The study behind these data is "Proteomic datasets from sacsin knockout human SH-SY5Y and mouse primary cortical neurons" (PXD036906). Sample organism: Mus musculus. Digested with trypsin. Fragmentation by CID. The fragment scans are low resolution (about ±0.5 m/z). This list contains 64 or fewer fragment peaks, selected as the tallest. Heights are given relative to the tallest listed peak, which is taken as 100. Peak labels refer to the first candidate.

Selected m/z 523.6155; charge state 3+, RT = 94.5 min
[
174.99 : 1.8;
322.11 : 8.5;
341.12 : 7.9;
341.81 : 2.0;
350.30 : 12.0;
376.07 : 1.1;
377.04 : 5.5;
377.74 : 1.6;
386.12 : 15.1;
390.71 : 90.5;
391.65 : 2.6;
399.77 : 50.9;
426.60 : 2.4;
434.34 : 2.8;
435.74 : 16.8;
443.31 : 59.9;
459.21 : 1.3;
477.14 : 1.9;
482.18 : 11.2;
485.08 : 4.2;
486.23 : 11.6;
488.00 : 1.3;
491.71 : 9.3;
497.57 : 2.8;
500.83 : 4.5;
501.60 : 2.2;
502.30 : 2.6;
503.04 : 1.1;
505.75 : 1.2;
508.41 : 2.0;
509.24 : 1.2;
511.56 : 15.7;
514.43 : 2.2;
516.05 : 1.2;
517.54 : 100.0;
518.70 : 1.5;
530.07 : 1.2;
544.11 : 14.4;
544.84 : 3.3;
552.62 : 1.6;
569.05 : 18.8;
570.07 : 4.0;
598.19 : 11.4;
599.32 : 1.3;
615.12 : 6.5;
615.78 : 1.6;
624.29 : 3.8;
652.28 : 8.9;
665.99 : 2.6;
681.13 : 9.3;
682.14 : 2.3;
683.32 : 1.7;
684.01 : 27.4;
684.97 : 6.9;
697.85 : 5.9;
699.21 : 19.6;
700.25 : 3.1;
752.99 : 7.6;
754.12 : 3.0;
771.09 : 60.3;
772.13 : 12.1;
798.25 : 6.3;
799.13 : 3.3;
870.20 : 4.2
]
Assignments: 322.11 [y2 +FR] | 482.18 [y3 +C(+57.02)] | 569.05 [y4 +S] | 684.01 [y5 +D] | 771.09 [y6 +S] | 870.20 [y7 +V] | 435.74 [y7++] | 486.23 [y8++ +T] | 485.08 [b3 +(+229.16)-VGV] | 598.19 [b4 +L] | 699.21 [b5 +T] | 350.30 [b5++] | 798.25 [b6 +V] | 399.77 [b6++] | 443.31 [b7++ +S] | 500.83 [b8++ +D] | 544.11 [b9++ +S] | 624.29 [b10++ +C(+57.02)] | 697.85 [b11++ +F] | 665.99 [y5-H2O] | 681.13 [b5-H2O] | 390.71 [b6-H2O++] | 491.71 [b8-H2O++] | 386.12 [b2 or y6++] | 517.54 [parent-H2O+++] | 570.07 [y4 13C] | 599.32 [b4 13C] | 682.14 [b5-H2O 13C] | 684.97 [y5 13C] | 700.25 [b5 13C] | 772.13 [y6 13C] | 799.13 [b6 13C]
Possible sequences:
1. (+229.16)-VGVLTVSDSC(+57.02)FR - 99%
Modified residues: a TMT 6/10/11-plex tag on the N-terminus and carbamidomethylation on C10
Calculated mass: 1567.8231 Da
Share of listed intensity explained: 86%
Backbone bonds with an ion: 9 of 11
Protein: Gephyrin (Gphn, Q8BUV3)
Residues: 17-28
Protein's organism: Mus musculus
Observed mass: 1567.825 Da
Residues the ladder does not order: V1-V3